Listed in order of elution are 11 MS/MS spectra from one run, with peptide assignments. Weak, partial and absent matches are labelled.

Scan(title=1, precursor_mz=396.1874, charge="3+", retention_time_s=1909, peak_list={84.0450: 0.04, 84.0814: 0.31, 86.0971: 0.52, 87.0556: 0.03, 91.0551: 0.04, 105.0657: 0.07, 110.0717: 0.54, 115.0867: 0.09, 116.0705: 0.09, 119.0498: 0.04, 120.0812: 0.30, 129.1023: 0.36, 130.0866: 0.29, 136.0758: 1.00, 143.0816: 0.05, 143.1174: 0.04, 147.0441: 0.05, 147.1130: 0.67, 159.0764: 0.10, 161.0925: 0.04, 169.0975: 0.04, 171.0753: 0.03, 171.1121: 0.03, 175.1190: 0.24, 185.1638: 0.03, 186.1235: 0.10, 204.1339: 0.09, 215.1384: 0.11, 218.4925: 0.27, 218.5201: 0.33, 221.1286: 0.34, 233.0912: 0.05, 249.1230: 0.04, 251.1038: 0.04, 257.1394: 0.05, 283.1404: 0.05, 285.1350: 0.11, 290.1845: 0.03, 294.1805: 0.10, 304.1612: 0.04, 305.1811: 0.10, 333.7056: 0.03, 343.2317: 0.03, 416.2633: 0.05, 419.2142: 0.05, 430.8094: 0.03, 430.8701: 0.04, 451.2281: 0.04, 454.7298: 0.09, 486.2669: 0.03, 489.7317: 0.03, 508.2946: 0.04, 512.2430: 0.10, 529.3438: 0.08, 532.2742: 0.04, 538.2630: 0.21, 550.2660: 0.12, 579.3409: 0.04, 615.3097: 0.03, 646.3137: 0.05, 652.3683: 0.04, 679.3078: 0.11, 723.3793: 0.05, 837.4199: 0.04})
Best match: YDANK[+57.0215]SFER
Estimated probability: 75%
Annotation: 175.12 = y1, 304.16 = y2, 451.23 = y3, 538.26 = y4, 723.38 = y5, 837.42 = y6, 419.21 = y6^2, 454.73 = y7^2, 512.24 = y8^2, 251.10 = a2, 84.05 = immonium E-H2O, 87.06 = immonium N, 120.08 = immonium F, 136.08 = immonium Y

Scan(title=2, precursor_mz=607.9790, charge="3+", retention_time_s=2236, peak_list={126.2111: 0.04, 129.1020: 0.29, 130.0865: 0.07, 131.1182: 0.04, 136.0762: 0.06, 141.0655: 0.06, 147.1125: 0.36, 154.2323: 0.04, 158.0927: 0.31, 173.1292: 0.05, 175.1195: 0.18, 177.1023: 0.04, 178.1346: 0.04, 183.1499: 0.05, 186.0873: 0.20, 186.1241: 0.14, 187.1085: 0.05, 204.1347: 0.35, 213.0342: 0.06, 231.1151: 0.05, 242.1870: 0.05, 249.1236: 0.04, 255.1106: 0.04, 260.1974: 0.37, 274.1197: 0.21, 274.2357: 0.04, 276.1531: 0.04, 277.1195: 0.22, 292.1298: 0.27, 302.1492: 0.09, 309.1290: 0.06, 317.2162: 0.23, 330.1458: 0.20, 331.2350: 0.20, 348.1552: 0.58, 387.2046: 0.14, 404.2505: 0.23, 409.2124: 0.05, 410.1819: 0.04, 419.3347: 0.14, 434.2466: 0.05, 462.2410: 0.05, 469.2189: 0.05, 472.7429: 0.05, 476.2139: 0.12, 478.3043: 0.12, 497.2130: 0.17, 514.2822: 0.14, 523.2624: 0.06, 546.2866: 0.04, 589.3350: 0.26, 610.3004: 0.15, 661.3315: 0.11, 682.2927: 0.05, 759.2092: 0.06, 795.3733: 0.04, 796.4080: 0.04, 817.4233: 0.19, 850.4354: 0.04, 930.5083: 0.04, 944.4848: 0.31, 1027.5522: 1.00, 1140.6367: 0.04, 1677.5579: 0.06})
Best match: NASTGNHIPIGVK[+57.0215]EGDR
Estimated probability: 75%
Annotation: 175.12 = y1, 476.21 = y4, 661.33 = y5, 817.42 = y7, 409.21 = y7^2, 930.51 = y8, 1027.55 = y9, 514.28 = y9^2, 1140.64 = y10, 546.29 = y15^3, 186.09 = b2, 682.29 = b7, 795.37 = b8, 330.15 = y3-NH3, 255.11 = b3-H2O, 523.26 = b11-NH3^2, 158.09 = a2, 309.13 = int GNH, 410.18 = int TGNH

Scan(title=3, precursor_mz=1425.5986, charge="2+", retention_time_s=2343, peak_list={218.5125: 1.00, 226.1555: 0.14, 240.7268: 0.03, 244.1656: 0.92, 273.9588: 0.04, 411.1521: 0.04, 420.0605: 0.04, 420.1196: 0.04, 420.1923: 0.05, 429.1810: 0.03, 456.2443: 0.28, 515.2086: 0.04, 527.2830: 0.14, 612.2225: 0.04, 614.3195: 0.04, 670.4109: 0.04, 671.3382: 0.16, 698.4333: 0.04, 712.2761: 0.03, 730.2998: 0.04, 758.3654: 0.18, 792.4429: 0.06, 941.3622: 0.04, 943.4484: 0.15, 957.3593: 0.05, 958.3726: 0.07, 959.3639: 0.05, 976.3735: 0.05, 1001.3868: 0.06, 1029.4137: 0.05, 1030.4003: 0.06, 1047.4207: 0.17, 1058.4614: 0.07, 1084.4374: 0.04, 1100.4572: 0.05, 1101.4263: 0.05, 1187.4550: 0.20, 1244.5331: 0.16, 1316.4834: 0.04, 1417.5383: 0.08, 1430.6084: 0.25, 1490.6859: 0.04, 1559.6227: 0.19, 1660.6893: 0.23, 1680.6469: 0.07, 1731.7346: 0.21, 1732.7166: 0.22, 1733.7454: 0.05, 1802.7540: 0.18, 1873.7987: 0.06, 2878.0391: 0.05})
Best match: AETSTEENNAAATEGEGEDNASGSAPDPK isolated at M+1
Estimated probability: 99%
PTMs: none
Protein: Small ribosomal subunit protein mS40 (mRpS18B, Q9VIN9)
Protein's organism: Drosophila melanogaster
Annotation: 244.17 = y2, 456.24 = y4, 527.28 = y5, 614.32 = y6, 671.34 = y7, 758.37 = y8, 943.45 = y10, 1058.46 = y11, 1244.53 = y13, 1430.61 = y15, 1559.62 = y16, 1660.69 = y17, 1731.73 = y18, 1802.75 = y19, 1873.80 = y20, 976.37 = b9, 1047.42 = b10, 226.16 = y2-H2O, 730.30 = b7-H2O, 958.37 = b9-H2O, 959.36 = b9-NH3, 1029.41 = b10-H2O, 1030.40 = b10-NH3, 1100.46 = b11-H2O, 1101.43 = b11-NH3

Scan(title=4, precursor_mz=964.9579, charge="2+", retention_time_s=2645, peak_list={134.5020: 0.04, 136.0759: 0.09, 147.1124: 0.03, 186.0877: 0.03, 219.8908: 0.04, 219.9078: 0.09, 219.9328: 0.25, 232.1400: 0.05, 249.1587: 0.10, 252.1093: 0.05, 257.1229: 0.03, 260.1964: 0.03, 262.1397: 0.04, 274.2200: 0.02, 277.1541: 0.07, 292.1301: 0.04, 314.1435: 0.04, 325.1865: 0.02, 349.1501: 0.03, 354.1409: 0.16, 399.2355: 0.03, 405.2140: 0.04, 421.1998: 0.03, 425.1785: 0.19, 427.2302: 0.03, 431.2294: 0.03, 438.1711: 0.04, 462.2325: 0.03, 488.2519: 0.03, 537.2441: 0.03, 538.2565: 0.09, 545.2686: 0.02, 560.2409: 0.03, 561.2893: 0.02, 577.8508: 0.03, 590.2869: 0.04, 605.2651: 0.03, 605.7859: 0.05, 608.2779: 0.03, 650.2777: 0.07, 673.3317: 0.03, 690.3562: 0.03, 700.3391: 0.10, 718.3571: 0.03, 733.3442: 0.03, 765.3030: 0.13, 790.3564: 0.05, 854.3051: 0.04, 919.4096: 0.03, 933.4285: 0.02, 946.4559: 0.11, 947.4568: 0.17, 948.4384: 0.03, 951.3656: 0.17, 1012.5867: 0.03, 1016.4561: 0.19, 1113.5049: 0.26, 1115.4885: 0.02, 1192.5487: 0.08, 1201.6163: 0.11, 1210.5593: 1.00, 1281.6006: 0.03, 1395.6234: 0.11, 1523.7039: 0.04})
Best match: LYQGAGGAPPPEGGDDADLK isolated at M+1
Estimated probability: 99%
PTMs: none
Protein: Endoplasmic reticulum chaperone BiP (Hsc70-3, P29844)
Protein's organism: Drosophila melanogaster
Annotation: 147.11 = y1, 260.20 = y2, 561.29 = y5, 733.34 = y7, 790.36 = y8, 919.41 = y9, 1016.46 = y10, 1113.50 = y11, 1210.56 = y12, 605.79 = y12^2, 1281.60 = y13, 1395.62 = y15, 1523.70 = y17, 277.15 = b2, 405.21 = b3, 462.23 = b4, 590.29 = b6, 718.36 = b8, 1192.55 = y12-H2O, 700.34 = b8-H2O, 249.16 = a2, 690.36 = a8, 186.09 = int QG, 257.12 = int QGA, 292.13 = int YQ, 314.14 = int QGAG, 349.15 = int YQG, 136.08 = immonium Y

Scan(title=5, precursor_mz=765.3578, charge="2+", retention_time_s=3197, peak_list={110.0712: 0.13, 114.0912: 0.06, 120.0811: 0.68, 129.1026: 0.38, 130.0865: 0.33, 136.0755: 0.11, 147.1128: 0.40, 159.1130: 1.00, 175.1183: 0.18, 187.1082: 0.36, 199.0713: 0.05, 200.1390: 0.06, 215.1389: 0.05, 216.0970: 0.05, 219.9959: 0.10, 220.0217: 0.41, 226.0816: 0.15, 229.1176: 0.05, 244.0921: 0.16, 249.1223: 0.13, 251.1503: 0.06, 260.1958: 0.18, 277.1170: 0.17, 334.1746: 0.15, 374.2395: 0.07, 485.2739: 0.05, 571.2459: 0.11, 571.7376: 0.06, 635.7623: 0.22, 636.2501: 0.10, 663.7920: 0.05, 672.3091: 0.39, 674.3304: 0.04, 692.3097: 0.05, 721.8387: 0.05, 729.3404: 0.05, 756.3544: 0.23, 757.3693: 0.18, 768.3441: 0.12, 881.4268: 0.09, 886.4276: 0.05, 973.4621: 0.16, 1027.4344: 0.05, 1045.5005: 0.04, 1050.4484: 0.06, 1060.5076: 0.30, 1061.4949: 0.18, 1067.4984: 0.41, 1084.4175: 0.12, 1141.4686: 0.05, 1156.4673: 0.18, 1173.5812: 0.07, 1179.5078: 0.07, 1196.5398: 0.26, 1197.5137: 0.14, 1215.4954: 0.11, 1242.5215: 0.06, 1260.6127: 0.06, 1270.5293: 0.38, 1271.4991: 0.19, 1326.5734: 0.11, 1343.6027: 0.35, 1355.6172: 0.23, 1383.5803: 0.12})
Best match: SVFEGELNEENLK with a sodium ion in place of a proton (+21.982 Da) (unlocalised)
Estimated probability: 90%
Protein: Protein disulfide-isomerase (Pdi, P54399)
Protein's organism: Drosophila melanogaster
Annotation: 147.11 = y1, 260.20 = y2, 374.24 = y3, 768.34 = y6, 881.43 = y7, 1067.50 = y9, 1196.54 = y10, 1343.60 = y11, 672.31 = y11^2, 721.84 = y12^2, 187.11 = b2, 334.17 = b3, 1027.43 = b9, 1156.47 = b10, 1270.53 = b11, 1383.58 = b12, 129.10 = y1-H2O, 130.09 = y1-NH3, 485.27 = y4-H2O, 1179.51 = y10-NH3, 1326.57 = y11-NH3, 663.79 = y11-NH3^2, 159.11 = a2, 1242.52 = a11, 756.35 = prec-H2O^2, 216.10 = int EN-CO, 226.08 = int EN-H2O, 244.09 = int EN, 249.12 = int FE-CO, 277.12 = int FE, 120.08 = immonium F

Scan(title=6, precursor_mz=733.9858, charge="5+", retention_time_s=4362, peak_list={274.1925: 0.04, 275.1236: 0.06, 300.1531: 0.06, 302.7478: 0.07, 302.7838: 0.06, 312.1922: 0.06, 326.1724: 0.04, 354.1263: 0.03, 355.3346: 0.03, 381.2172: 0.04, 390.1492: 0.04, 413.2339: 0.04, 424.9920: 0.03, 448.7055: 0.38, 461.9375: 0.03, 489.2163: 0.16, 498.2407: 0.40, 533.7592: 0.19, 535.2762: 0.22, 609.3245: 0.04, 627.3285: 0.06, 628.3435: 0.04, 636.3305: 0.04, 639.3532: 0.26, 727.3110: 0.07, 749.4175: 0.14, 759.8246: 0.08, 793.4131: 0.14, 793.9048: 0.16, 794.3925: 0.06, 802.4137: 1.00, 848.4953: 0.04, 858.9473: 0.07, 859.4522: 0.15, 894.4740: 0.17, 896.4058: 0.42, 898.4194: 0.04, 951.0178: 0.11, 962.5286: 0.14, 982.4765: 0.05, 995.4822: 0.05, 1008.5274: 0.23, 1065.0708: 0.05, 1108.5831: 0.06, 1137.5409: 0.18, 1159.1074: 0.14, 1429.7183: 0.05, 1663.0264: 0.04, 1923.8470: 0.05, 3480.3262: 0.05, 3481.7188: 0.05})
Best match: HHDVPFYVAAPLTSIDLAIPGGDHIIIEERPDR isolated at M+2
Estimated probability: 99%
PTMs: none
Protein: Methylthioribose-1-phosphate isomerase (CG11334, Q9V9X4)
Protein's organism: Drosophila melanogaster
Annotation: 639.35 = y10^2, 802.41 = y14^2, 535.28 = y14^3, 858.95 = y15^2, 894.47 = y16^2, 951.02 = y17^2, 1008.53 = y18^2, 1065.07 = y19^2, 1108.58 = y20^2, 1159.11 = y21^2, 275.12 = b2, 390.15 = b3, 489.22 = b4, 896.41 = b7, 448.71 = b7^2, 995.48 = b8, 498.24 = b8^2, 533.76 = b9^2, 1137.54 = b10, 793.41 = y14-H2O^2, 793.90 = y14-NH3^2, 300.15 = int DLA, 312.19 = int PLT, 859.45 = y15^2 M+1

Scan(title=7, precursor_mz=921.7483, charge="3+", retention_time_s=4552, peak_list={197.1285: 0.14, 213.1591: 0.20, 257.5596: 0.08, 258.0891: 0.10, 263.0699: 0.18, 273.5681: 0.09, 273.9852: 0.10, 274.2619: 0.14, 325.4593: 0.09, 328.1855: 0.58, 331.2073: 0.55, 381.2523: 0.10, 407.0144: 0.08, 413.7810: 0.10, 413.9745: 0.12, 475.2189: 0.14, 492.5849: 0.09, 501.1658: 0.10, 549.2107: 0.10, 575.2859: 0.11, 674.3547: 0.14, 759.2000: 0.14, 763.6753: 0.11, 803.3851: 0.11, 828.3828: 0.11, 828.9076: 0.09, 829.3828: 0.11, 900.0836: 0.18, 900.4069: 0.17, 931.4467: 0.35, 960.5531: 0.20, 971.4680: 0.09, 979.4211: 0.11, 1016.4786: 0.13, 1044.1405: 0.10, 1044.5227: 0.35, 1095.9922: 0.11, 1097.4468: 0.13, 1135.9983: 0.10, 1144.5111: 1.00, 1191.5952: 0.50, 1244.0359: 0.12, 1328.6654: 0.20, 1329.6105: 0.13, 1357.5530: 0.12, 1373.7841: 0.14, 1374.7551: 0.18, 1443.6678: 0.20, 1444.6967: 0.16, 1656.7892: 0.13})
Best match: IVDM[+15.9949]PC[+57.0215]NEMNVDHFIQEVEDVGR isolated at M+1
Estimated probability: 99%
PTMs: oxidation on M4 and carbamidomethylation on C6
Protein: Granny smith, isoform F (grsm, A0A0C4FEI8)
Protein's organism: Drosophila melanogaster
Annotation: 331.21 = y3, 575.29 = y5, 674.35 = y6, 803.39 = y7, 931.45 = y8, 1044.52 = y9, 1191.60 = y10, 1328.67 = y11, 1443.67 = y12, 1656.79 = y14, 828.91 = y14^2, 1095.99 = y18^2, 1144.51 = y19^2, 213.16 = b2, 328.19 = b3, 475.22 = b4, 1136.00 = y19-NH3^2, 258.09 = int PC[+57.0215], 263.07 = int DM[+15.9949]

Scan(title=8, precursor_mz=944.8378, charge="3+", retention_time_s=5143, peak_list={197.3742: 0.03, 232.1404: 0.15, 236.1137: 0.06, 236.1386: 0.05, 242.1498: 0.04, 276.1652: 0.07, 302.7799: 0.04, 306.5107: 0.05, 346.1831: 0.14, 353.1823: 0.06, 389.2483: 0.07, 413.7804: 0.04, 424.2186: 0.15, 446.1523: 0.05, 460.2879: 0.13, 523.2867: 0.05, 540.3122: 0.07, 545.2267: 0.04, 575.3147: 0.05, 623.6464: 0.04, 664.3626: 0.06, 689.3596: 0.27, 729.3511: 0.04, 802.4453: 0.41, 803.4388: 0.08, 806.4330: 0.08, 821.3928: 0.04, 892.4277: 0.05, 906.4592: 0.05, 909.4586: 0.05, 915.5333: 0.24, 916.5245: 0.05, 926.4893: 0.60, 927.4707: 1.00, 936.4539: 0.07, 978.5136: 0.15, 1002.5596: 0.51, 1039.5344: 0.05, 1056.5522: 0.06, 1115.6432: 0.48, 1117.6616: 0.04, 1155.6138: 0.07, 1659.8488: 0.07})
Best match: QLQAVM[+15.9949]ASGGLVSNDEVLSLLNDAITR isolated at M+2
Estimated probability: 90%
PTMs: oxidation on M6
Protein: Adenylate kinase 1 (Ak1, Q8IQG9)
Protein's organism: Drosophila melanogaster
Annotation: 276.17 = y2, 389.25 = y3, 460.29 = y4, 575.31 = y5, 689.36 = y6, 802.45 = y7, 915.53 = y8, 1002.56 = y9, 1115.64 = y10, 1659.85 = y15, 242.15 = b2, 540.31 = b5, 353.18 = b3-NH3, 424.22 = b4-NH3, 523.29 = b5-NH3, 446.15 = int SNDE

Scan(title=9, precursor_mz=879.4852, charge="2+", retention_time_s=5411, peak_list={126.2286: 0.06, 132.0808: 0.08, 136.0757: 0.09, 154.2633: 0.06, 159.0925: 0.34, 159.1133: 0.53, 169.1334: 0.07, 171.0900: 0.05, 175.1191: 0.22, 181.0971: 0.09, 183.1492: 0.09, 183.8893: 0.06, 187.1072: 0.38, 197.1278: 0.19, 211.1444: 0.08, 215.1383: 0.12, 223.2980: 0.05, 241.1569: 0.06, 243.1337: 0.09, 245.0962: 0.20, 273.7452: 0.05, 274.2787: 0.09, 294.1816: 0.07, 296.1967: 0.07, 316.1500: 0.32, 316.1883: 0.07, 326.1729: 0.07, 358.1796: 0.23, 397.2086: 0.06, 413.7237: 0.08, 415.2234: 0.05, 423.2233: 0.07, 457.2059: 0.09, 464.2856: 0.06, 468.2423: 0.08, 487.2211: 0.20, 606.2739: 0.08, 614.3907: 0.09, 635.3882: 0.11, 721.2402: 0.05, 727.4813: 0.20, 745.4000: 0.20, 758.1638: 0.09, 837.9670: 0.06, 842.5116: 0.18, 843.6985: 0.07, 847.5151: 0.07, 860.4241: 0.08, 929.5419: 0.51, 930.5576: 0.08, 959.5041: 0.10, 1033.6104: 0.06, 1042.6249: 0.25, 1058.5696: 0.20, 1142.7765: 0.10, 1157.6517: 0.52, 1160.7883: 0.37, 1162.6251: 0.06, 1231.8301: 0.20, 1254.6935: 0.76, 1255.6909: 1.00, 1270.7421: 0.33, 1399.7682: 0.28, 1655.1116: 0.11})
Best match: M[+15.9949]PLELDLSDLAAAILR isolated at M+1
Estimated probability: 98%
PTMs: oxidation on M1
Annotation: 175.12 = y1, 614.39 = y6, 727.48 = y7, 842.51 = y8, 929.54 = y9, 1042.62 = y10, 1157.65 = y11, 1270.74 = y12, 1399.77 = y13, 245.10 = b2, 358.18 = b3, 487.22 = b4, 181.10 = b2-CH4SO, 294.18 = b3-CH4SO, 423.22 = b4-CH4SO, 316.15 = int DLS

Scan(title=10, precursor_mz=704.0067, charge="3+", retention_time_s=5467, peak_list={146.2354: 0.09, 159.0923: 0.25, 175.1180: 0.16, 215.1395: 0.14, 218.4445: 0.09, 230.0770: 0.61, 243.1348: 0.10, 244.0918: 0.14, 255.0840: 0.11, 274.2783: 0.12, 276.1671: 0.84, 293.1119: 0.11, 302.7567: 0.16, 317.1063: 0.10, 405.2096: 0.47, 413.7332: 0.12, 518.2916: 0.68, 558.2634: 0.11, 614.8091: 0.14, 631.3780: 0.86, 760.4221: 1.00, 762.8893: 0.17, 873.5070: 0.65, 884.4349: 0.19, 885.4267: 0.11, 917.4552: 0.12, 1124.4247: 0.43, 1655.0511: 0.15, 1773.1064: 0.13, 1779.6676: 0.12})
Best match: DNLNESWQDLLELIETR plus a sodium ion in place of a proton (+21.982 Da), site not determined
Estimated probability: 90%
Annotation: 175.12 = y1, 276.17 = y2, 405.21 = y3, 518.29 = y4, 631.38 = y5, 760.42 = y6, 873.51 = y7, 762.89 = y12^2, 884.43 = y14^2, 230.08 = b2, 1124.42 = b9, 215.14 = int LE-CO, 243.13 = int LE, 244.09 = int NE, 159.09 = immonium W

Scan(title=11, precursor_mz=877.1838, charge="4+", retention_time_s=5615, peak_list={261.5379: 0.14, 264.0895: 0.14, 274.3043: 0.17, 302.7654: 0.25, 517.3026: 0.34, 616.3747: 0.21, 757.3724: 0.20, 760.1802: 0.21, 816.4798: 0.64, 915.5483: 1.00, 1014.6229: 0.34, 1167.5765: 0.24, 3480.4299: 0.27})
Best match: NTSFHGILLDSVMEGEEEMQNQVVSLVAEGIK isolated at M+2
Estimated probability: 55%
Annotation: 517.30 = y5, 616.37 = y6, 816.48 = y8, 915.55 = y9, 1014.62 = y10, 757.37 = b7, 1167.58 = b11-H2O

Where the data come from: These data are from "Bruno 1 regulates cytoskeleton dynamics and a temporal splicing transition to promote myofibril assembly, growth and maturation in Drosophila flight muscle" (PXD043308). The sample comes from Drosophila melanogaster. Dissected flight muscle (30 flies per sample) processed with iST kit (trypsin); peptides separated on 25 cm C18 nanoLC column, 100 min gradient; Q Exactive HF, data-dependent top-10 acquisition, label-free. Conditions of this sample: material: flight muscle. Protein cleavage by trypsin. Tandem mass spectra were obtained on Q Exactive HF by means of HCD fragmentation.